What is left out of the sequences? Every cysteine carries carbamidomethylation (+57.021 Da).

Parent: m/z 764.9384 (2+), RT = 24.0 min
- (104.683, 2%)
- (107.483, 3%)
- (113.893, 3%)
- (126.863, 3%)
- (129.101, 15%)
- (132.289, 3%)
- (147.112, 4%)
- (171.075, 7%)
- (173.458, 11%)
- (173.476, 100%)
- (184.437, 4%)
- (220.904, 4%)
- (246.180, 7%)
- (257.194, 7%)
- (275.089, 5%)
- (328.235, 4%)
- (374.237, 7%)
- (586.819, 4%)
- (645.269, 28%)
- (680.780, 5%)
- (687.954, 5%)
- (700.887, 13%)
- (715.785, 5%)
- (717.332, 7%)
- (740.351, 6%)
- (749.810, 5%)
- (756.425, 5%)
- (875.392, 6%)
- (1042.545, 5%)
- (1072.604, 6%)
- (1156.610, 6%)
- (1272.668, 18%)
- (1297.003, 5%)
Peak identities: 147.112 -> y1, 246.180 -> y2, 374.237 -> y3, 1272.668 -> y11, 700.887 -> y12 2+, 257.194 -> b2, 328.235 -> b3, 1042.545 -> b9, 129.101 -> y1-H2O, 756.425 -> prec-NH3 2+
Call: KKAESQLQELQVK (confidence 0.99)
Formula: C66H117N19O22 | Monoisotopic mass: 1527.8621 Da | Precursor error: +0.1 ppm | Cleavages seen: 7 of 12 | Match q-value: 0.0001 | Order not fixed by the main ion series: E4-E9

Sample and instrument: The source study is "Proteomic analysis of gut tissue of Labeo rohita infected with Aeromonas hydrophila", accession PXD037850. Origin (species): Labeo rohita. Sample details: material: intestine tissue; treatment: vehicle (PBS injection); time: 48 hours post infection. Digestion of the proteins employed trypsin. Mass spectrometer Orbitrap Fusion, fragmentation HCD.